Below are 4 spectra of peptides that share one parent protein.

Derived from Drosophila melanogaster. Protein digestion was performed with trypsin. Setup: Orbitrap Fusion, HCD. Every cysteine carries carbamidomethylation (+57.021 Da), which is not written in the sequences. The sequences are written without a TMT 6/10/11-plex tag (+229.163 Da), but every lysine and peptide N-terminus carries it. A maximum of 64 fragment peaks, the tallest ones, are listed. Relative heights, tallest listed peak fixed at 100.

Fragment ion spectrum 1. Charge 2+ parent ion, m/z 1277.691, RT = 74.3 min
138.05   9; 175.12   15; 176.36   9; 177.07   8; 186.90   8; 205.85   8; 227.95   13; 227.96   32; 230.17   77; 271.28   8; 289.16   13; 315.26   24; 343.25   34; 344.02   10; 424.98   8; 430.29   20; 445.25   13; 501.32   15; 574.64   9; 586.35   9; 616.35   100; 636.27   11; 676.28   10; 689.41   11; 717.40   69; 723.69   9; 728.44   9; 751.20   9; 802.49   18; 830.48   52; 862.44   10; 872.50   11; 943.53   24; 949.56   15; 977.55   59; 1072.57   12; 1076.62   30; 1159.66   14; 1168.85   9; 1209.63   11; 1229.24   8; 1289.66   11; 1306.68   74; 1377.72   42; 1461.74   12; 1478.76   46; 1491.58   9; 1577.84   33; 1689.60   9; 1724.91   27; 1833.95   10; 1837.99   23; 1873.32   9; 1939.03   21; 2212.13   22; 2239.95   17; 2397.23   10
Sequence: ISADTIFVTAPHEASGGIIGVNR 99%
Labelled peaks:
y1	175.12
tag ion	230.17
y2	289.16
a1	315.26
b1	343.25
b2	430.29
y4	445.25
b3	501.32
b4	616.35
a5	689.41
b5	717.40
y7	728.44
a6	802.49
b6	830.48
y9	872.50
y10	943.53
a7	949.56
b7	977.55
y11	1072.57
b8	1076.62
b9-H2O	1159.66
y12	1209.63
y13-NH3	1289.66
y13	1306.68
y14	1377.72
y15-NH3	1461.74
y15	1478.76
y16	1577.84
y17	1724.91
y18	1837.99
y19	1939.03
y22	2212.13

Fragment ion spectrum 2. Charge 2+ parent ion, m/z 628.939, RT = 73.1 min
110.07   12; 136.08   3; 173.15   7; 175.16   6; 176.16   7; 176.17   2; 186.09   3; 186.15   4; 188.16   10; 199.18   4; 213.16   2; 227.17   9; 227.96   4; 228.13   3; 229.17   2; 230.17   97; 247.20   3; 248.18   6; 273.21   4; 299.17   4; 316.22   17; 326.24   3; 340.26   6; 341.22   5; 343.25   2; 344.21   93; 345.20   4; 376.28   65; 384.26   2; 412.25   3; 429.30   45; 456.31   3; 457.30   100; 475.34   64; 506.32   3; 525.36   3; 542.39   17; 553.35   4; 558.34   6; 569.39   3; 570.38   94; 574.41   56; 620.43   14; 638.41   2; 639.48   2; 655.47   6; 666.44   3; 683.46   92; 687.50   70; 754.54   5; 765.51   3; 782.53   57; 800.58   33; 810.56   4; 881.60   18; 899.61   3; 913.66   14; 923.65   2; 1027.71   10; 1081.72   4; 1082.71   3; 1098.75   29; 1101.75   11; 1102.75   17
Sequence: NLILVVK 99%
Labelled peaks:
LI-CO internal	199.18
LV internal	213.16
LI internal	227.17
tag ion	230.17
a1	316.22
ILV internal	326.24
LIL internal	340.26
b1	344.21
y1	376.28
a2	429.30
b2	457.30
y2	475.34
a3	542.39
b3-NH3	553.35
b3	570.38
y3	574.41
precursor-NH3^2	620.43
a4	655.47
b4-NH3	666.44
b4	683.46
y4	687.50
a5	754.54
b5-NH3	765.51
b5	782.53
y5	800.58
b6	881.60
y6	913.66

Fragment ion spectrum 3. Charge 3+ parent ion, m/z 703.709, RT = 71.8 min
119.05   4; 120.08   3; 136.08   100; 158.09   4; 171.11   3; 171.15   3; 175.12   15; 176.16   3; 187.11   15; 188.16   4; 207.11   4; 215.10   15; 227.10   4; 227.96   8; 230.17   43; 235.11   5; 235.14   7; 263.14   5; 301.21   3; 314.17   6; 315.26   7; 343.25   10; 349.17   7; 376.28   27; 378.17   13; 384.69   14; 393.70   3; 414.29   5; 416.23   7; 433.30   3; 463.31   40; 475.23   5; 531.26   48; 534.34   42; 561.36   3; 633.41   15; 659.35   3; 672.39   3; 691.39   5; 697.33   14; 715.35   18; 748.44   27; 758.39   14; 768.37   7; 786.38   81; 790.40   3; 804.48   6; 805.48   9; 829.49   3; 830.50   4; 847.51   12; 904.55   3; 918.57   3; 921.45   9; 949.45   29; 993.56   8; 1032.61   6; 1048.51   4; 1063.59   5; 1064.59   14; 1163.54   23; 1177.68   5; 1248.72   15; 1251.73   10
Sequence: ADDPSAYVDVVDVASK 99%
Labelled peaks:
Imm-Y	136.08
VA internal	171.11
VD-CO internal	187.11
AY-CO internal	207.11
VD internal	215.10
tag ion	230.17
AY internal	235.11
YV-CO internal	235.14
YV internal	263.14
b1	301.21
VDV internal	314.17
y1	376.28
YVD internal	378.17
b2	416.23
y2	463.31
b3	531.26
y3	534.34
y4	633.41
b5-H2O	697.33
b5	715.35
y5	748.44
a6	758.39
b6-H2O	768.37
b6	786.38
y6-H2O	829.49
y6	847.51
a7	921.45
b7	949.45
b8	1048.51
b9	1163.54

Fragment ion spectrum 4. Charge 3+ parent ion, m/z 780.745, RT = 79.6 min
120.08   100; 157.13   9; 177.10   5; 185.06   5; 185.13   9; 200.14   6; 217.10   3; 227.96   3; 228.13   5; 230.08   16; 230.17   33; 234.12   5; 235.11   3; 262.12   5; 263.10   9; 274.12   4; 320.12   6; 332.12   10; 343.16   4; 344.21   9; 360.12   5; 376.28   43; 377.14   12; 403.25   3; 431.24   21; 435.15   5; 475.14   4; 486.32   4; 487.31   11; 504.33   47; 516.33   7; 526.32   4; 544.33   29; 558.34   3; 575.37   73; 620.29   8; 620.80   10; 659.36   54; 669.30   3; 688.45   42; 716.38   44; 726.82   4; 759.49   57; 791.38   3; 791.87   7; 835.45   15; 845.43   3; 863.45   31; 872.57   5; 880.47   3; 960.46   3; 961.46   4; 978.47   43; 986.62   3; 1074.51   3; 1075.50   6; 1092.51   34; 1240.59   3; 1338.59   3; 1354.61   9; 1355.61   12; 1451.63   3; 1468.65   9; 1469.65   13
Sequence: NSIDGFDNFDNIALAQK 99%
Labelled peaks:
Imm-F	120.08
IA-CO internal	157.13
IA internal	185.13
NI-CO internal	200.14
NI internal	228.13
DN internal	230.08
tag ion	230.17
NF-CO internal	234.12
FD-CO internal	235.11
NF internal	262.12
FD internal	263.10
DGF internal	320.12
DNI internal	343.16
b1	344.21
y1	376.28
FDN internal	377.14
a2	403.25
b2	431.24
DGFD internal	435.15
y2-H2O	486.32
y2-NH3	487.31
y2	504.33
a3	516.33
b3-H2O	526.32
b3	544.33
y3-NH3	558.34
y3	575.37
b4	659.36
y4	688.45
b5	716.38
y5	759.49
a6	835.45
b6-H2O	845.43
b6	863.45
y6	872.57
b7-H2O	960.46
b7	978.47
y7	986.62
b8-H2O	1074.51
b8-NH3	1075.50
b8	1092.51
b10	1354.61
b10+i	1355.61
b11-NH3	1451.63
b11	1468.65
b11+i	1469.65

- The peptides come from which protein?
  Clathrin heavy chain (Chc, P29742).